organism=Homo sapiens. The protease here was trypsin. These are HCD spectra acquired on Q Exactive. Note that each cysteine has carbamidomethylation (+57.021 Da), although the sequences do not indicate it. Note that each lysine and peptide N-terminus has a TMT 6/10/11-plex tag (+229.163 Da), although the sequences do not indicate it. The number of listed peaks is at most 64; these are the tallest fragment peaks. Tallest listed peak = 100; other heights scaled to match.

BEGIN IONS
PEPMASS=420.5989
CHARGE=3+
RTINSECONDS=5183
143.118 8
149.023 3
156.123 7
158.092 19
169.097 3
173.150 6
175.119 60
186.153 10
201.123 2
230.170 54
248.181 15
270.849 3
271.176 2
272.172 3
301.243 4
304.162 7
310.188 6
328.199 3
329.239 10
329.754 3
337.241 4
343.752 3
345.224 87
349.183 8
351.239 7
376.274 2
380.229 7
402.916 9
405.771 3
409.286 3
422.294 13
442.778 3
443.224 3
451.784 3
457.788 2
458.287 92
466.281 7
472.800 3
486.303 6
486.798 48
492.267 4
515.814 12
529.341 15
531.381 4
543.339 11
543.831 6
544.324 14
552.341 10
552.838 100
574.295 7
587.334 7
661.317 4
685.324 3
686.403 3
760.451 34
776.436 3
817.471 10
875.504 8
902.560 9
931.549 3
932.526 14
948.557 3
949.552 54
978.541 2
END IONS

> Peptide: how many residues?
Length: 8 residues.

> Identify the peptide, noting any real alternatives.
VKGGDGIR
ID confidence: confident, 98%

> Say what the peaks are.
  458.29 b5++
  345.22 y3+
  175.12 y1+
  230.17 whole tag
  486.80 b6++
  158.09 y1-NH3+
  543.34 b7++
  329.24 b1+
  574.30 y6+
  466.28 y7++
  587.33 int. KGGD
  301.24 a1+
  931.55 y7+
  328.20 y3-NH3+
  343.75 b2++
  443.22 y4-NH3+
  271.18 y2-NH3+

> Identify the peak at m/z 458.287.
The peak at m/z 458.287 belongs to b5++, i.e. the first 5 residues (VKGGD), charge 2+.